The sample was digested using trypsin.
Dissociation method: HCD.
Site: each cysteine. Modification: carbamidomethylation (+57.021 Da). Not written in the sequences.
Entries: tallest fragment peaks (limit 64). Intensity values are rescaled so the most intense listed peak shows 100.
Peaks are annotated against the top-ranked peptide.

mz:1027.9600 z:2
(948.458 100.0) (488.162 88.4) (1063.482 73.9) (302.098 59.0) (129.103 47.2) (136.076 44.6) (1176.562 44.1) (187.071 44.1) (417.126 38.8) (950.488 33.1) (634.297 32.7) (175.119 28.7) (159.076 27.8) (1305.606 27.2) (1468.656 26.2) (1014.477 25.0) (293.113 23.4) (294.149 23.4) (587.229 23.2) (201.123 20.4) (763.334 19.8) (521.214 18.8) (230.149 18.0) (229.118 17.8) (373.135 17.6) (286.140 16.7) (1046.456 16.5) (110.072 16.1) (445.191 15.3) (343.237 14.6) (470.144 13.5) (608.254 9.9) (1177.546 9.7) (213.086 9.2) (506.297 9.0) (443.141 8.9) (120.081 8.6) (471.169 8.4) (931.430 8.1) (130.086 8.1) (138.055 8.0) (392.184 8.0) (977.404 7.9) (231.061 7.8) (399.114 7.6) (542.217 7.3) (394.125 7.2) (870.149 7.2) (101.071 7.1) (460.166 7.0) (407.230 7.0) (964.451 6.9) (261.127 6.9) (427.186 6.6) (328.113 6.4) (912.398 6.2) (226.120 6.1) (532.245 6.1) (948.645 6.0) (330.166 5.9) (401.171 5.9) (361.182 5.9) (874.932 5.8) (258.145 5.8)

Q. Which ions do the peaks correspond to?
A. 136.076 -> imm. Y, 159.076 -> a2, 175.119 -> y1, 187.071 -> b2, 201.123 -> LN[Deamidated]-CO internal, 229.118 -> LN[Deamidated] internal, 230.149 -> KE-CO internal, 231.061 -> DD internal, 258.145 -> KE internal, 286.140 -> DAV internal, 293.113 -> YE internal, 302.098 -> b3, 361.182 -> y3, 373.135 -> ADDA internal, 392.184 -> VYE internal, 399.114 -> b4-H2O, 417.126 -> b4, 460.166 -> a5, 488.162 -> b5, 521.214 -> y4, 532.245 -> y9^2, 587.229 -> b6, 634.297 -> y5, 763.334 -> y6, 931.430 -> y8-NH3, 948.458 -> y8, 1046.456 -> y9-NH3, 1063.482 -> y9, 1176.562 -> y10, 1305.606 -> y11

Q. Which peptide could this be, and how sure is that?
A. DADDAVYELN[Deamidated]GKELCGER
Confidence: highly likely, 90%

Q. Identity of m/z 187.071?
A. The peak at m/z 187.071 is assigned to b2, which represents the first 2 residues (DA), charge 1+.

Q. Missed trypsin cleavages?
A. Yes: after K12 (1 in all).